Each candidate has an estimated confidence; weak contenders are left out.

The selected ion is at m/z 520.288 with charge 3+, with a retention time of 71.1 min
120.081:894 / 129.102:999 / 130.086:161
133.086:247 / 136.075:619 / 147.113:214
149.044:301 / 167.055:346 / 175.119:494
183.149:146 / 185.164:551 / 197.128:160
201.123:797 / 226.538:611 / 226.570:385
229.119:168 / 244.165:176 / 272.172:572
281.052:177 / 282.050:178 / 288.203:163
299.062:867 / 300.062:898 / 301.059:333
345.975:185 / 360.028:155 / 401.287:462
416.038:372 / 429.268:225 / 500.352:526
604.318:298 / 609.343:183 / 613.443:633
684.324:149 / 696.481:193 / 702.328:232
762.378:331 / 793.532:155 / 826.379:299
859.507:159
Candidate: DIKDETPM[+15.9949]LVILR, confident
PTMs: oxidation on M8
Molecular formula: C68H119N17O22S
Calculated mass: 1557.8436 Da
Precursor neutral mass: 1557.842 Da
Cleavage: one end was not made by the enzyme
Order not shown by the fragments: D1-I2, K3-T6, P7-M8
Identified fragments: 175.119 y1, 288.203 y2, 401.287 y3, 500.352 y4, 613.443 y5, 429.268 y7 2+, 229.119 b2, 702.328 b6, 696.481 y6-CH4SO, 793.532 y7-CH4SO, 684.324 b6-H2O, 201.123 a2

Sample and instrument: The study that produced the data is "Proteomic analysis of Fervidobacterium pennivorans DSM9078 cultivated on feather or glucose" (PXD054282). Sampled organism(s): Fervidobacterium pennivorans DSM 9078. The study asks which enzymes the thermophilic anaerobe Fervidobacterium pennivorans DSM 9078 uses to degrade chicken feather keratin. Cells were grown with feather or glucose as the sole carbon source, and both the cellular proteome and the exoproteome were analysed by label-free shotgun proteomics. Recorded for this sample: strain: DSM 9078; genome: CP003260. The protease used was trypsin. These spectra were measured on Orbitrap Exploris 480.